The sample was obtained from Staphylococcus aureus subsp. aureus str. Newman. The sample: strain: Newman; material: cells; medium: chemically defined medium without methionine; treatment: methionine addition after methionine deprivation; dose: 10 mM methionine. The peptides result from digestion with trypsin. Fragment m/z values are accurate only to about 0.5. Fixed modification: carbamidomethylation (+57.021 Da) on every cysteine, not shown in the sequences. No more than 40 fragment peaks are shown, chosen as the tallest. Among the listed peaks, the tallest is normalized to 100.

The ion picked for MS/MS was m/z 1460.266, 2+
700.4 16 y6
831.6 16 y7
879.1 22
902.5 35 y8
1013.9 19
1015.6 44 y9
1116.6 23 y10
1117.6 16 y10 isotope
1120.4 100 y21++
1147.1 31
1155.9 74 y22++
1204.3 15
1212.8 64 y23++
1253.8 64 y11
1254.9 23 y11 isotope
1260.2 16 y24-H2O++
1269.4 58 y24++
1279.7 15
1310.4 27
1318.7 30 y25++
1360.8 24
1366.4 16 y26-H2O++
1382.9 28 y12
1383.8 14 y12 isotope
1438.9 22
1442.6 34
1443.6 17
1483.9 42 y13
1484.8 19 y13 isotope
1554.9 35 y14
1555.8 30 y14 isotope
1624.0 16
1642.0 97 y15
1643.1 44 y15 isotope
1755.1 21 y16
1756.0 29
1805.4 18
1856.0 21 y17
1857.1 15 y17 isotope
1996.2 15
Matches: {"GILVINAPDGNTISATEHTLAMLLSMAR[+10.0083]": "almost certain"}
Modifications: a heavy SILAC label on R28 | Protein match: D-3-phosphoglycerate dehydrogenase (serA, A0A0H3KDB7) | Taxon: Staphylococcus aureus | Observed mass: 2918.517 Da